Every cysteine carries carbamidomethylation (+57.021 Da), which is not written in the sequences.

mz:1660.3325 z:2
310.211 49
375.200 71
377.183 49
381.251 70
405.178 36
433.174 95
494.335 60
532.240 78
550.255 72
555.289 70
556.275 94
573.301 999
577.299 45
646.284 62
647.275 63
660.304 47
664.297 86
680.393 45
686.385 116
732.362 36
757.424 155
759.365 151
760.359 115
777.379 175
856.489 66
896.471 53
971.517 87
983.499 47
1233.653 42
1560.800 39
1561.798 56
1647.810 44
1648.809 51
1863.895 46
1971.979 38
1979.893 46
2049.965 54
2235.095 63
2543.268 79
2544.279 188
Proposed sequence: EASYVNIPVIALADTDSPTEYVDVAIPTNNK (confidence 90%)
PTMs: none
Chemical formula: C147H231N35O52
Theoretical neutral mass: 3318.6507 Da
Error: -0.1 ppm
Backbone bonds with an ion: 14 of 30
Protein match: Small ribosomal subunit protein uS2 (RPS0, A0A2H3HG08)
Position in protein: 138-168
Organism: Gibberella zeae
Order not shown by the fragments: E1-V5, P8-L12, A13-D14, T15-D16, P18-E20, Y21-V22, P27-T28, N29-K31
Peak annotations: 310.211: int. IPV, 375.200: y3, 377.183: int. YVN, 381.251: int. PVIA, 433.174: b4-18, 494.335: int. PVIAL, 532.240: b5-18, 550.255: b5, 555.289: y5-18, 556.275: y5-17, 573.301: y5, 646.284: b6-18, 647.275: b6-17, 664.297: b6, 686.385: y6, 757.424: y7, 759.365: b7-18, 760.359: b7-17, 777.379: b7, 856.489: y8, 971.517: y9, 1233.653: y11, 1560.800: y14, 1561.798: y14 M+1, 1647.810: y15, 1648.809: y15 M+1, 1863.895: y17, 2049.965: y19, 2543.268: y24, 2544.279: y24 M+1

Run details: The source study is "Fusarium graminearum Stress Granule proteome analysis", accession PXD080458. Sample: Fusarium graminearum. The sample: extract: stress granule-enriched fraction. For digestion, trypsin was used. Note that the instrument was Q Exactive.